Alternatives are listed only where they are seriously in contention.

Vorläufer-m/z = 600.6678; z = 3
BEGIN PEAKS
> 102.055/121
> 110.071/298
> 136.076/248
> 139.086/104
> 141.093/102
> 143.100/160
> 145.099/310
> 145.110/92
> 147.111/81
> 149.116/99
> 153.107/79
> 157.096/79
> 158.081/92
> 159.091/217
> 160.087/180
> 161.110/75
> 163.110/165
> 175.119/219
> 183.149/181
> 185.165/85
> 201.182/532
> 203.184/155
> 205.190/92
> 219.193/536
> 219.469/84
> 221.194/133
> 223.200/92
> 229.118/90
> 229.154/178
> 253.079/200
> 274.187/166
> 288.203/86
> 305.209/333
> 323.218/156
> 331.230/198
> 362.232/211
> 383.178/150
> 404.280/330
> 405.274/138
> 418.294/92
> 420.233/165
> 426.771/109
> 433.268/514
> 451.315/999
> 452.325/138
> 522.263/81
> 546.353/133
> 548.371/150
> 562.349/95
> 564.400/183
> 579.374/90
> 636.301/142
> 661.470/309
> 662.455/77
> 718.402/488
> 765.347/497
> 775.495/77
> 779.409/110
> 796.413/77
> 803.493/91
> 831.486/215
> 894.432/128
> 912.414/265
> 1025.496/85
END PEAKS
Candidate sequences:
#1 (itraq8)-GC(cam)NEFLNPLK(itraq8)	secure, 99%
Explained intensity: 28% | Neutral mass: 1798.982 Da | Cleavage: one end was not made by the enzyme | Order not fixed by the main ion series: none
Interpreted peaks: 102.055: immonium E, 274.187: y(2)-NH3^2+, 305.209: intact tag, 331.230: y(3)^2+, 362.232: b(1), 451.315: y(1), 522.263: b(2), 564.400: y(2), 636.301: b(3), 765.347: b(4), 775.495: y(4), 912.414: b(5), 1025.496: b(6)

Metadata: The specimen is from Penaeus vannamei. Sample conditions: material: hepatopancreas; treatment: white spot syndrome virus infection; time: 12 h post infection. The sample was digested using trypsin. Spectra from Q Exactive HF.